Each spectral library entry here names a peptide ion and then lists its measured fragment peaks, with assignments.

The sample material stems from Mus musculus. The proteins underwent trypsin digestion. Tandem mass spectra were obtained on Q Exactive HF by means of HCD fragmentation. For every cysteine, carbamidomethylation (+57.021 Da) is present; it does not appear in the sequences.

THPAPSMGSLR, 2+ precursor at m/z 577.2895
120.080	6	?
122.071	7	?
127.086	5	?
129.102	62	?
130.085	5	?
136.075	51	?
141.101	4	?
147.112	18	?
155.081	4	?
157.096	6	?
166.060	8	?
167.092	23	?
175.118	27	y1
181.095	7	?
195.087	45	?
211.118	14	a2
222.086	18	?
222.218	19	?
226.153	6	?
235.143	13	?
239.113	70	b2
244.163	15	?
272.169	16	?
304.981	5	?
355.069	5	?
374.190	4	y7²⁺
392.230	4	?
458.730	4	?
472.248	13	?
504.253	5	b5
525.285	5	?
563.302	5	?
647.258	4	?
747.378	24	y7
751.382	4	?
813.397	4	?
819.417	5	?
879.450	6	?
898.445	6	y9-NH3
915.467	100	y9
Estimated probability: 0.99